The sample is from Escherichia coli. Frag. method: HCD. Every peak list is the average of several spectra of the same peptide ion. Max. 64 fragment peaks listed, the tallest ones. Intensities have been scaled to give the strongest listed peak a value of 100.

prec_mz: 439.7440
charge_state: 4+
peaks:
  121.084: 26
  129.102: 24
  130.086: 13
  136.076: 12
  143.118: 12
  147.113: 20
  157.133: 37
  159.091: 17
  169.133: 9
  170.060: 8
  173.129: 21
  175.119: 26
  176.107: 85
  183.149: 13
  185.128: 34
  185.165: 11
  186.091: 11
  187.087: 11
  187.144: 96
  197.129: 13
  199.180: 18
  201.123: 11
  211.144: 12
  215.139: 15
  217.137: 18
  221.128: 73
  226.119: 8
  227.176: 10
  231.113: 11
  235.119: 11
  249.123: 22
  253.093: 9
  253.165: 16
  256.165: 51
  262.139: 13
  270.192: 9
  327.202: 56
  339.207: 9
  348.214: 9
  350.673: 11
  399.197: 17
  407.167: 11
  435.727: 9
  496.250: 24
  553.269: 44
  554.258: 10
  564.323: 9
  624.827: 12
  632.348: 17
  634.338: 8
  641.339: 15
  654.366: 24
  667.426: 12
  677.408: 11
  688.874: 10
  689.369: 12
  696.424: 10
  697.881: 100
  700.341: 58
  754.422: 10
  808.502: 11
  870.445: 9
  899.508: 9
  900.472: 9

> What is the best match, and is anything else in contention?
FTILRPQSLFGPHDK
Chance of being right: 99%
Next best: none

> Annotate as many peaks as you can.
129.102 y1-18; 130.086 y1-17; 147.113 y1; 221.128 a2; 231.113 b2-18; 249.123 b2; 262.139 y2; 350.673 y6^2+; 399.197 y3; 407.167 int(GPHD); 496.250 y4; 553.269 y5; 641.339 y11^2+; 688.874 y12-18^2+; 689.369 y12-17^2+; 697.881 y12^2+; 700.341 y6; 754.422 y13^2+